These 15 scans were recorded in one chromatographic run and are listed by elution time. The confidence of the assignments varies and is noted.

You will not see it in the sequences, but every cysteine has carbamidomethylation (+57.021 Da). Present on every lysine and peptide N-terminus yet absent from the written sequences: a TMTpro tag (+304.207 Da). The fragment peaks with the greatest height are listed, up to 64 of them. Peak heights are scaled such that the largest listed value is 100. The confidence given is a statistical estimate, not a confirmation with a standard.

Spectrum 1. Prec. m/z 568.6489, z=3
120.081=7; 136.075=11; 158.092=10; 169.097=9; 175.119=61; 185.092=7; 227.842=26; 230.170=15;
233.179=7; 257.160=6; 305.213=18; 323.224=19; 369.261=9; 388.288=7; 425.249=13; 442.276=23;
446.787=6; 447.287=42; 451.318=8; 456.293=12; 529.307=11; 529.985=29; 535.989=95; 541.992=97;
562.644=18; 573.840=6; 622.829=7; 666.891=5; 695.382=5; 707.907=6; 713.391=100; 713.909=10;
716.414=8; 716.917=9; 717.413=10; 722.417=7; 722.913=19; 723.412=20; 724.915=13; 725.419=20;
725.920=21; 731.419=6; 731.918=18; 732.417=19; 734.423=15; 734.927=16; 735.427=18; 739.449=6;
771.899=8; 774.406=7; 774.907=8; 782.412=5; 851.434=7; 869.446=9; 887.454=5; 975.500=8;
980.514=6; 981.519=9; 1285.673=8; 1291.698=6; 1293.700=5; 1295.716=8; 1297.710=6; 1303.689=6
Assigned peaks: {"y(1)-NH3": 158.092, "internal PA": 169.097, "y(1)": 175.119, "internal PS": 185.092, "y(2)-NH3": 257.160, "cleaved tag": 305.213, "b(1)^2+": 369.261, "y(4)-NH3": 425.249, "y(4)": 442.276, "b(3)-H3PO4^2+": 447.287, "y(5)": 529.307, "prec-H3PO4^3+": 535.989, "prec-H2O^3+": 562.644, "b(6)-H2O^2+": 622.829, "b(8)-H3PO4^2+": 666.891, "y(7)-H2O": 695.382, "y(7)": 713.391, "y(8)-H3PO4": 782.412, "y(9)-H3PO4": 869.446}
Potential peptides:
#1 KSS(ph)PSSPAVR	98%

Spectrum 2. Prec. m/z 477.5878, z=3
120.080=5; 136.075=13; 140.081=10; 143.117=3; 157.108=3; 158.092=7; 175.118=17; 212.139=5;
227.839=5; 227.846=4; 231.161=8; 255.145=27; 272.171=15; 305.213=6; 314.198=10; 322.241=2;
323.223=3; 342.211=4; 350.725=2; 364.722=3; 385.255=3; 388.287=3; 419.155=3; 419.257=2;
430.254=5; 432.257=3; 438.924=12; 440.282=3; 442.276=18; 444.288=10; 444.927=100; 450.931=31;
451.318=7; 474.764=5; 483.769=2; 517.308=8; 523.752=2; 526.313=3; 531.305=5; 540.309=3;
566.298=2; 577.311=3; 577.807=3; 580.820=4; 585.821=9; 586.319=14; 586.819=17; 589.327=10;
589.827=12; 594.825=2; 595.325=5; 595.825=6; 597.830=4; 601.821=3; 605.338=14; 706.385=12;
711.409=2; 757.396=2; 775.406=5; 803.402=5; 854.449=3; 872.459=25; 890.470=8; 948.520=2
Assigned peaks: {"imm Y": 136.075, "y(1)-H2O": 157.108, "y(1)-NH3": 158.092, "y(1)": 175.118, "b(1)^2+": 231.161, "y(2)-NH3": 255.145, "y(2)": 272.171, "cleaved tag": 305.213, "b(3)-H3PO4^2+": 314.198, "b(4)-H3PO4^2+": 364.722, "y(3)": 385.255, "y(4)": 442.276, "prec-H3PO4^3+": 444.927, "b(6)-H3PO4^2+": 474.764, "b(6)^2+": 523.752, "b(7)-H3PO4^2+": 531.305, "y(5)": 605.338, "y(6)": 706.385, "y(7)-H3PO4": 775.406, "y(8)-H3PO4": 872.459, "b(6)-H3PO4": 948.520}
Potential peptides:
#1 RPS(ph)TYGIPR	99%

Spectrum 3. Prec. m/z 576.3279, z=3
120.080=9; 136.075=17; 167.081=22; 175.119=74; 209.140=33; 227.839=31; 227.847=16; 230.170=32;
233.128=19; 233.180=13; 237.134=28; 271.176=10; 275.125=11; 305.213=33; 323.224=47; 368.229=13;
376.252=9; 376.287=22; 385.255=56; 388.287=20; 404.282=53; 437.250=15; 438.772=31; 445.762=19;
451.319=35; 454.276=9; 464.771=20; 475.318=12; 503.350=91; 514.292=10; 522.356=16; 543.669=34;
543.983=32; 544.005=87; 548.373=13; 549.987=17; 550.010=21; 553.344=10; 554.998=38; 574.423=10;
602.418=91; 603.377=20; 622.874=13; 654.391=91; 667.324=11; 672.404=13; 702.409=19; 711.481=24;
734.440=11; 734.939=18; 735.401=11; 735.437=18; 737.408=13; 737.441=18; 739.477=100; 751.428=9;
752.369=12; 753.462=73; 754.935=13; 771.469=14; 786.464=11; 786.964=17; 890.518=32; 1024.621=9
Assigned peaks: {"y(1)": 175.119, "internal VH-CO": 209.140, "internal VH": 237.134, "y(2)-NH3": 271.176, "internal HH": 275.125, "cleaved tag": 305.213, "y(3)-NH3": 368.229, "a(1)": 376.287, "y(3)": 385.255, "b(1)": 404.282, "internal HVTV": 437.250, "b(5)^2+": 438.772, "y(8)-H3PO4^2+": 445.762, "y(4)-H3PO4": 454.276, "b(2)": 503.350, "y(9)-H3PO4^2+": 514.292, "prec-H3PO4^3+": 543.669, "y(5)-H3PO4": 553.344, "a(3)": 574.423, "b(3)": 602.418, "b(9)-H3PO4^2+": 622.874, "y(6)-H3PO4": 654.391, "a(4)": 711.481, "b(4)": 739.477, "y(6)": 752.369, "y(7)-H3PO4": 753.462, "y(8)-H3PO4": 890.518}
Potential peptides:
#1 VVVHHVTVS(ph)PLR	99%

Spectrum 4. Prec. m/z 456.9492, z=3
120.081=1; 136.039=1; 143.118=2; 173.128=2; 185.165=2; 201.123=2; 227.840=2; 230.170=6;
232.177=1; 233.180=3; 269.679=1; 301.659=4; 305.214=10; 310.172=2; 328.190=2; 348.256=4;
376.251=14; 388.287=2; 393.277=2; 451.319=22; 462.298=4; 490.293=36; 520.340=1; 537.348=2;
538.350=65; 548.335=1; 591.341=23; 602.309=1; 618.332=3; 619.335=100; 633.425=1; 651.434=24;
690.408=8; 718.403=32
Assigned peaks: {"internal IS-CO": 173.128, "internal IS": 201.123, "y(2)^2+": 269.679, "cleaved tag": 305.214, "a(1)": 348.256, "b(1)": 376.251, "y(1)": 451.319, "a(2)": 462.298, "b(2)": 490.293, "y(2)-H2O": 520.340, "y(2)": 538.350, "a(3)": 591.341, "b(3)-NH3": 602.309, "b(3)": 619.335, "y(3)-H2O": 633.425, "y(3)": 651.434, "a(4)": 690.408, "b(4)": 718.403}
Potential peptides:
#1 ANEVISK	99%

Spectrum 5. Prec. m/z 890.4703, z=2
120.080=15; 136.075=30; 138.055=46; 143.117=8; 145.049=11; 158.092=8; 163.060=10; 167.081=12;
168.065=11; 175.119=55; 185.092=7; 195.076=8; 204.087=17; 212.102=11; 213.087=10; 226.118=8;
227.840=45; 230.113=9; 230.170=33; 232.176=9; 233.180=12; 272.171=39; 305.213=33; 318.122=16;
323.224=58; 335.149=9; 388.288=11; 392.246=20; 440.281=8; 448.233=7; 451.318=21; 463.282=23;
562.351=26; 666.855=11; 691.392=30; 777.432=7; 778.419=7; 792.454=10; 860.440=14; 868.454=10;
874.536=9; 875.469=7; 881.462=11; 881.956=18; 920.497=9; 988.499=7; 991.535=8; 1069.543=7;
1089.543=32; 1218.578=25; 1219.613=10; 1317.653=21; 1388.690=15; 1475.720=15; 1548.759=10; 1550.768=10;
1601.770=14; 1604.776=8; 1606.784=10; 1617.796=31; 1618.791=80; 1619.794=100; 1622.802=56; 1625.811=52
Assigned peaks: {"y(1)-NH3": 158.092, "y(1)": 175.119, "cleaved tag": 305.213, "y(2)-NH3": 318.122, "y(2)": 335.149, "b(1)": 392.246, "y(3)": 448.233, "b(2)": 463.282, "b(3)": 562.351, "b(4)": 691.392, "y(7)": 860.440, "prec-H2O^2+": 881.462, "prec-NH3^2+": 881.956, "b(6)": 920.497, "y(8)": 988.499, "b(7)": 991.535, "y(9)": 1089.543, "y(10)": 1218.578, "b(9)": 1219.613, "y(11)": 1317.653, "y(12)": 1388.690}
Potential peptides:
#1 SAVETQANNLICR	99%

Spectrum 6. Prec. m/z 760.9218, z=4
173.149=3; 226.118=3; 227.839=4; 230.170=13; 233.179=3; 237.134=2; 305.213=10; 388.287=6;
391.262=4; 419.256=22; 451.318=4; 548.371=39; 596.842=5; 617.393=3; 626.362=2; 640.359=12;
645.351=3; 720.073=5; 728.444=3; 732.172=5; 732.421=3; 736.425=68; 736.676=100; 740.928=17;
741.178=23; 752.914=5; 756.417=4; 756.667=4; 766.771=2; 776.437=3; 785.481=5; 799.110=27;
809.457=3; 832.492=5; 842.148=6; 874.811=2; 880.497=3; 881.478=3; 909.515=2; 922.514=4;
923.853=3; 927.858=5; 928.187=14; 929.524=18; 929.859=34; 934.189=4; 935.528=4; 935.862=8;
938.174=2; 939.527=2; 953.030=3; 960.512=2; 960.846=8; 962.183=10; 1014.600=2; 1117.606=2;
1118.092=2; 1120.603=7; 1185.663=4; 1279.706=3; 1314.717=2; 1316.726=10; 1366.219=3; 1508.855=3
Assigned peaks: {"cleaved tag": 305.213, "a(1)": 391.262, "b(1)": 419.256, "y(1)": 451.318, "y(2)": 548.371, "b(5)^2+": 596.842, "y(3)-H3PO4": 617.393, "b(6)^2+": 640.359, "b(3)": 645.351, "b(14)^3+": 720.073, "internal DKSP": 732.421, "prec-H3PO4^4+": 736.425, "prec-H3PO4^4+ 13C": 736.676, "b(8)^2+": 752.914, "prec-H2O^4+": 756.417, "prec-NH3^4+": 756.667, "y(5)-H3PO4": 785.481, "b(9)^2+": 809.457, "y(13)-H3PO4^2+": 832.492, "y(18)^3+": 874.811, "y(13)^2+": 881.478, "b(11)^2+": 909.515, "b(12)^2+": 953.030, "b(6)": 1279.706}
Potential peptides:
#1 NPEDKSPQLSLSPRPAS(ph)PK	98%

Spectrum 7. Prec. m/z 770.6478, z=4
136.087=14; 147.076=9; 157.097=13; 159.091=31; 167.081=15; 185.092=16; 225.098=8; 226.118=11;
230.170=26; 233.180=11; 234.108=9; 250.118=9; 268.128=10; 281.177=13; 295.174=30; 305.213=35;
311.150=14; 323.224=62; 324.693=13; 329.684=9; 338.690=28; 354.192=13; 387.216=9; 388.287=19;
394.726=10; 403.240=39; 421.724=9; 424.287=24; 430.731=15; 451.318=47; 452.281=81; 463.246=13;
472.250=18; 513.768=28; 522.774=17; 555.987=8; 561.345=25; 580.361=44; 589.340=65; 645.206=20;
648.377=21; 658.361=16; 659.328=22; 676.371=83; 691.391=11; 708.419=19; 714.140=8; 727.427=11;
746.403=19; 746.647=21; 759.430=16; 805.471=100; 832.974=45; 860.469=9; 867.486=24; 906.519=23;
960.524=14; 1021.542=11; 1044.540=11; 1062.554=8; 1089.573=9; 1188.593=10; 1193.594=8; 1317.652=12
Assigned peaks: {"internal SP-CO": 157.097, "imm W": 159.091, "internal SP-H2O": 167.081, "internal SP": 185.092, "internal HS": 225.098, "internal PQ": 226.118, "b(2)^2+": 295.174, "cleaved tag": 305.213, "b(3)-H2O^2+": 329.684, "b(3)^2+": 338.690, "b(4)^2+": 387.216, "y(4)-NH3^2+": 394.726, "y(4)^2+": 403.240, "b(5)-H2O^2+": 421.724, "a(1)": 424.287, "b(5)^2+": 430.731, "y(1)": 451.318, "b(1)": 452.281, "b(6)-H2O^2+": 472.250, "b(7)-H2O^2+": 522.774, "a(2)": 561.345, "y(2)": 580.361, "b(2)": 589.340, "a(3)": 648.377, "b(3)-H2O": 658.361, "b(9)-H3PO4^2+": 659.328, "b(3)": 676.371, "y(3)-NH3": 691.391, "y(3)": 708.419, "y(7)^2+": 727.427, "internal PNKD": 759.430, "y(4)": 805.471, "y(9)^2+": 832.974, "y(10)-H3PO4^2+": 867.486, "y(5)": 906.519, "y(11)-H3PO4^2+": 960.524, "y(6)": 1021.542, "b(7)-H2O": 1044.540, "b(7)": 1062.554, "y(15)-H2O^2+": 1193.594, "b(9)-H3PO4": 1317.652}
Potential peptides:
#1 FHSPSTTWS(ph)PNKDTPQEK	95%

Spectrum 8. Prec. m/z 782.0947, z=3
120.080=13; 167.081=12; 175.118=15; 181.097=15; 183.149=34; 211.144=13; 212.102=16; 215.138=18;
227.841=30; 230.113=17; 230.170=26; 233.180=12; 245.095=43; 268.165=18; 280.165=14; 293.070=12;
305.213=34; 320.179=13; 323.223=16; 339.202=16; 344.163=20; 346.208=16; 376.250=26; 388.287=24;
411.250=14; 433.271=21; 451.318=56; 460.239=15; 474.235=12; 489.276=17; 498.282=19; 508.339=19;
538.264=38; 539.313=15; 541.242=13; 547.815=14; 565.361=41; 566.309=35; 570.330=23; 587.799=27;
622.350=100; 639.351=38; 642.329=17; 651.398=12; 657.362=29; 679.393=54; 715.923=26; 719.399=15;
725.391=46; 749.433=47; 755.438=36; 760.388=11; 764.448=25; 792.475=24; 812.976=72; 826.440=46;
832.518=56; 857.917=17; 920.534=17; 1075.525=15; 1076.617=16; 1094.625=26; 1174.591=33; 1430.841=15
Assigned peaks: {"internal PLG": 268.165, "cleaved tag": 305.213, "b(1)": 376.250, "y(1)": 451.318, "y(2)": 508.339, "b(2)": 539.313, "b(3)-H3PO4": 622.350, "y(11)^2+": 715.923, "b(4)-H3PO4": 719.399, "prec-H3PO4^3+": 749.433, "y(12)^2+": 764.448, "y(13)^2+": 812.976, "y(5)": 832.518, "y(11)": 1430.841}
Potential peptides:
#1 AYT(ph)PPPPLGPHPNLGK	99%

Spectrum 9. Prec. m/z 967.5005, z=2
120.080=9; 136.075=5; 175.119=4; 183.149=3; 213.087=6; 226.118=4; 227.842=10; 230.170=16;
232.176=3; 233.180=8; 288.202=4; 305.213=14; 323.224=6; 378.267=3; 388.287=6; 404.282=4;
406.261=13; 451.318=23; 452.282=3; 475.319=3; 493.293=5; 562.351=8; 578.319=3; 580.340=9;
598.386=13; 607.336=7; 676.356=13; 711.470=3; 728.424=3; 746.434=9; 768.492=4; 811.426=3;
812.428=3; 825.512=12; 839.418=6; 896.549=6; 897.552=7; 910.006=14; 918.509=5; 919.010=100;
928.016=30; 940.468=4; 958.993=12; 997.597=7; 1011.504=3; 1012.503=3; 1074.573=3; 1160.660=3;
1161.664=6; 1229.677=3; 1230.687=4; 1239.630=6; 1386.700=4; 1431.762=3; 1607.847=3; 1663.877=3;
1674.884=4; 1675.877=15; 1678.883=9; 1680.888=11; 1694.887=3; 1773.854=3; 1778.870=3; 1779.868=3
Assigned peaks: {"imm F": 120.080, "imm Y": 136.075, "cleaved tag": 305.213, "a(1)": 378.267, "b(1)": 406.261, "y(1)": 451.318, "b(2)": 493.293, "y(2)": 598.386, "b(3)": 607.336, "b(4)-H3PO4": 676.356, "y(3)": 711.470, "y(4)": 768.492, "y(5)": 825.512, "b(5)-H3PO4": 839.418, "y(6)": 896.549, "prec-H3PO4^2+": 918.509, "b(6)-H3PO4": 940.468, "y(7)": 997.597, "b(7)-H3PO4": 1011.504, "b(7)-H3PO4 13C": 1012.503, "y(8)": 1160.660, "y(9)-H3PO4": 1229.677, "y(9)-H3PO4 13C": 1230.687}
Potential peptides:
#1 TSNS(ph)YTAGGLFK	99%

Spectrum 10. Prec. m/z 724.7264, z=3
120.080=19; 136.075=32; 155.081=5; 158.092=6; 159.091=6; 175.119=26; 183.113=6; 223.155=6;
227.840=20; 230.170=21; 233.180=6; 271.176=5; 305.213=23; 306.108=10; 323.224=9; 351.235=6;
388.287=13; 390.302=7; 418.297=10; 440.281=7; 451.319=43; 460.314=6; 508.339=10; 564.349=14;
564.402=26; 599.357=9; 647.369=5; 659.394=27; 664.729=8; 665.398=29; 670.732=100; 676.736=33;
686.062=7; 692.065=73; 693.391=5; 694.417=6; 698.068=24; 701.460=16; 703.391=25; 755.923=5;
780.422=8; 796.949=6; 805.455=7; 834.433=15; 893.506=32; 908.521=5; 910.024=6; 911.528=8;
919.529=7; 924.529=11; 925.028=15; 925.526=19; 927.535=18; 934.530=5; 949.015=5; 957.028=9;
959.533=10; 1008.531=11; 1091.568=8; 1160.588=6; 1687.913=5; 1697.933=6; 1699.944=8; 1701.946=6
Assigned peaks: {"imm Y": 136.075, "y(1)-NH3": 158.092, "y(1)": 175.119, "y(2)-NH3": 271.176, "cleaved tag": 305.213, "a(1)": 390.302, "b(1)": 418.297, "b(3)-H3PO4^2+": 460.314, "y(4)": 564.349, "prec-H3PO4^3+": 692.065, "y(5)": 693.391, "prec-CH4SO^3+": 703.391, "b(8)-H3PO4^2+": 755.923, "y(6)": 780.422, "y(7)": 893.506, "y(8)": 1008.531, "y(9)-CH4SO": 1091.568}
Potential peptides:
#1 LKS(ph)M(ox)DLSEYIIR	99%

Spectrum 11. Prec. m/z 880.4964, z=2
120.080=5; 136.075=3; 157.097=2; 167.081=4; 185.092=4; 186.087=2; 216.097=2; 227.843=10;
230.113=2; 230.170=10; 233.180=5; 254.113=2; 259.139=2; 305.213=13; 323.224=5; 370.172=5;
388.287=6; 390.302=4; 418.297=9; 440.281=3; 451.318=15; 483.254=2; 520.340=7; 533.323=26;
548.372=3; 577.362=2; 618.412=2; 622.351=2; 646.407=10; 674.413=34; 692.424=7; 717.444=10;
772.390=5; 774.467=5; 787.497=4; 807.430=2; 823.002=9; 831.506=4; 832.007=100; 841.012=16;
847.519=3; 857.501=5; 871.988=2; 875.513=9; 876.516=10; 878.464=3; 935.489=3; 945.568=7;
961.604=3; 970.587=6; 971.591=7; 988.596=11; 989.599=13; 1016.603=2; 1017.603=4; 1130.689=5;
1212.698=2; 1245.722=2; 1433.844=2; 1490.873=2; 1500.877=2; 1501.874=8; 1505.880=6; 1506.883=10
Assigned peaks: {"internal AGT": 230.113, "cleaved tag": 305.213, "a(1)": 390.302, "b(1)": 418.297, "y(1)": 451.318, "y(2)-H3PO4": 520.340, "b(2)": 533.323, "y(3)-H3PO4": 577.362, "a(3)": 618.412, "b(3)": 646.407, "y(4)-H3PO4": 674.413, "b(4)": 717.444, "y(4)": 772.390, "b(5)": 774.467, "y(5)-H3PO4": 787.497, "prec-H3PO4^2+": 831.506, "a(6)": 847.519, "b(6)-H2O": 857.501, "prec-NH3^2+": 871.988, "b(6)": 875.513, "y(7)-H3PO4": 945.568, "b(7)-H2O": 970.587, "b(7)": 988.596, "b(7) 13C": 989.599, "y(8)-H3PO4": 1016.603}
Potential peptides:
#1 LDLAGTLPGS(ph)K	99%

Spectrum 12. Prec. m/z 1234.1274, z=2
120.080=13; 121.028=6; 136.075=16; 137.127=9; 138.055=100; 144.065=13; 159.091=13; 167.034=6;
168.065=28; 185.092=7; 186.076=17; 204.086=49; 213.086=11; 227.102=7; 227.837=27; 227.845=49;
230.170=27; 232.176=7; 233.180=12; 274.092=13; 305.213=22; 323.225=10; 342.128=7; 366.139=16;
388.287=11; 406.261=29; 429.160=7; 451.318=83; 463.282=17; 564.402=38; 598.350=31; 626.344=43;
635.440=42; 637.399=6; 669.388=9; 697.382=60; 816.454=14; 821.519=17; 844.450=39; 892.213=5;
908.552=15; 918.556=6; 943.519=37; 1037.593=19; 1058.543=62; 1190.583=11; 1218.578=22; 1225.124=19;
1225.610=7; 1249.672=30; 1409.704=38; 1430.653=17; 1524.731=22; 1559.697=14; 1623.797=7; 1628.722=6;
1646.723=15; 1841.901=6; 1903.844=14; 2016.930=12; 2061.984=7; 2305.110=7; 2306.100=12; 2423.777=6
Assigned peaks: {"imm F": 120.080, "imm Y": 136.075, "imm W": 159.091, "internal PD-CO": 185.092, "internal PD": 213.086, "cleaved tag": 305.213, "internal PDE": 342.128, "b(1)": 406.261, "internal PDES": 429.160, "y(1)": 451.318, "b(2)": 463.282, "y(2)": 564.402, "a(3)": 598.350, "b(3)": 626.344, "y(3)": 635.440, "a(4)": 669.388, "b(4)": 697.382, "a(5)": 816.454, "y(4)": 821.519, "b(5)": 844.450, "y(5)": 908.552, "b(6)": 943.519, "y(6)": 1037.593, "b(7)": 1058.543, "a(8)": 1190.583, "b(8)": 1218.578, "prec-H2O^2+": 1225.124, "prec-NH3^2+": 1225.610, "y(8)": 1249.672, "y(9)": 1409.704, "b(10)": 1430.653, "y(10)": 1524.731, "b(11)": 1559.697, "y(11)": 1623.797, "b(12)-H2O": 1628.722, "b(12)": 1646.723, "y(13)": 1841.901, "b(14)": 1903.844, "b(15)": 2016.930, "y(15)": 2061.984}
Potential peptides:
#1 TGYAFVDCPDESWALK	99%

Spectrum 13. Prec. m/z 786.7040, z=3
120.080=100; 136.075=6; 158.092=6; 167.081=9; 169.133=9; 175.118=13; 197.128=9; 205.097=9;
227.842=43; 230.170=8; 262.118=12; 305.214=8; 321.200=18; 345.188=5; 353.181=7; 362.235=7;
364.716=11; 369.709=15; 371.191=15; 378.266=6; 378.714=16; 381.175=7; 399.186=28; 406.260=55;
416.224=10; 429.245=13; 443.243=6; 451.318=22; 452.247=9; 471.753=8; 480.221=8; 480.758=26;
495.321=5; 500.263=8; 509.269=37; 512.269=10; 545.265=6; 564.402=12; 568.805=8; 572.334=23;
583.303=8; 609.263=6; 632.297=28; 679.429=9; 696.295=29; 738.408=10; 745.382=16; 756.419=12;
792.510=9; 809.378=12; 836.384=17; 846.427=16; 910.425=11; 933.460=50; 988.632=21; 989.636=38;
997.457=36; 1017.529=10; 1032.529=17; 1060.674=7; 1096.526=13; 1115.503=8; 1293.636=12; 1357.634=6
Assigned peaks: {"imm F": 120.080, "y(1)-NH3": 158.092, "y(1)": 175.118, "y(3)^2+": 205.097, "internal FGG": 262.118, "cleaved tag": 305.214, "y(3)-CH4SO": 345.188, "a(1)": 378.266, "b(1)": 406.260, "y(4)-CH4SO": 416.224, "y(4)": 480.221, "y(5)-CH4SO": 545.265, "b(3)-H3PO4": 572.334, "y(5)": 609.263, "y(6)-CH4SO": 632.297, "y(6)": 696.295, "y(7)-CH4SO": 745.382, "b(5)-H3PO4": 756.419, "y(7)": 809.378, "b(5)-H2O": 836.384, "y(8)-CH4SO": 846.427, "y(8)": 910.425, "y(9)-CH4SO": 933.460, "y(9)": 997.457, "b(8)-H3PO4": 1017.529, "y(10)-CH4SO": 1032.529, "y(10)": 1096.526, "b(8)": 1115.503, "y(13)-CH4SO": 1293.636, "y(13)": 1357.634}
Potential peptides:
#1 TPS(ph)PSFGGFVSTLSEASM(ox)R	98%

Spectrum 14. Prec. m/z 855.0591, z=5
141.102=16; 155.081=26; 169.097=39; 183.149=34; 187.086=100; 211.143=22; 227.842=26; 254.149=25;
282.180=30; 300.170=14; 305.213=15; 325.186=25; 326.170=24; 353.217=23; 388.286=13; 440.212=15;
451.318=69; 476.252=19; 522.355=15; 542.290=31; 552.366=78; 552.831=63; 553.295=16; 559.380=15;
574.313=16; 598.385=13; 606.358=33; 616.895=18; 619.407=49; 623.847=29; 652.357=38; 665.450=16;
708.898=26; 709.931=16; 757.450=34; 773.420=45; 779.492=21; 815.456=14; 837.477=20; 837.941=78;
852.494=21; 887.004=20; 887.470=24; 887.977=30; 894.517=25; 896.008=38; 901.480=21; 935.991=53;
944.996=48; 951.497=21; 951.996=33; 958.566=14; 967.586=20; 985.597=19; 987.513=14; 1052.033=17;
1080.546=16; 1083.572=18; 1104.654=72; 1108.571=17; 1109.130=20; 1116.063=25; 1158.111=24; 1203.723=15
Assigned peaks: {"internal PGV": 254.149, "internal PAL": 282.180, "cleaved tag": 305.213, "internal APGV": 325.186, "internal PVVG": 353.217, "y(1)": 451.318, "b(5)^2+": 476.252, "y(2)": 522.355, "y(7)^2+": 542.290, "b(7)^2+": 574.313, "y(3)": 619.407, "b(8)^2+": 623.847, "b(9)^2+": 652.357, "b(10)^2+": 708.898, "b(11)^2+": 773.420, "b(12)^2+": 837.941, "b(13)^2+": 887.470, "b(13)^2+ 13C": 887.977, "b(5)": 951.497, "b(14)^2+": 951.996, "y(7)-H3PO4": 985.597, "b(15)^2+": 987.513, "b(16)^2+": 1052.033, "b(17)^2+": 1080.546, "y(7)": 1083.572, "b(18)^2+": 1116.063}
Potential peptides:
#1 HQYFAPVVGLEEVEAEGAPGVAPALPALAPLSS(ph)PAK	80%
#2 HQYFAPVVGLEEVEAEGAPGVAPALPALAPLS(ph)SPAK	20%

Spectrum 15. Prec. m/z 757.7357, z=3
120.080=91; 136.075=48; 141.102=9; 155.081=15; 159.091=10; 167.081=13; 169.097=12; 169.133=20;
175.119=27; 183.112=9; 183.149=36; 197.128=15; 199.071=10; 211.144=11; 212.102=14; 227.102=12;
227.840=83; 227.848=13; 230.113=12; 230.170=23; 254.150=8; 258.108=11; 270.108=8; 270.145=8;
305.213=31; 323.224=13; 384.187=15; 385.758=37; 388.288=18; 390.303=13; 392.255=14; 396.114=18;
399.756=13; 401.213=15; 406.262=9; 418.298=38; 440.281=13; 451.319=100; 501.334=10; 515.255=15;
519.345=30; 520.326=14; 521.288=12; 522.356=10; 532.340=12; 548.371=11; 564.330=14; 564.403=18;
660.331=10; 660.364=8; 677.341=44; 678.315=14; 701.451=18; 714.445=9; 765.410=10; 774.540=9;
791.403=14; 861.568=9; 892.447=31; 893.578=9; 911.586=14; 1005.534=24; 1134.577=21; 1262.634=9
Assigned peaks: {"imm Y": 136.075, "y(1)": 175.119, "cleaved tag": 305.213, "y(3)-NH3": 384.187, "a(1)": 390.303, "y(3)": 401.213, "b(1)": 418.298, "b(2)-H2O": 501.334, "y(4)": 515.255, "b(2)": 519.345, "y(5)": 678.315, "b(4)-H3PO4": 701.451, "y(6)": 791.403, "y(7)": 892.447, "b(6)-H3PO4": 911.586, "y(8)": 1005.534, "y(9)": 1134.577, "y(10)": 1262.634}
Potential peptides:
#1 ITIS(ph)PLQELTLYNPER	99%

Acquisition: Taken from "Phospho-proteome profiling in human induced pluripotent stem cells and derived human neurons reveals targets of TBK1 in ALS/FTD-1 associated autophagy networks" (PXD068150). The sample under study is from Homo sapiens. The study identifies TBK1 phosphorylation targets linked to ALS/FTD by comparing isogenic induced pluripotent stem cell lines with different TBK1 genotypes, both as proliferating stem cells and as induced excitatory neurons. Samples were multiplexed with TMTpro 18-plex labels and analysed by phosphoproteomics normalised to protein abundance. Conditions of this sample: method: TMTpro 18-plex, Orbitrap HCD MS2. Digested with trypsin. Ions fragmented via HCD.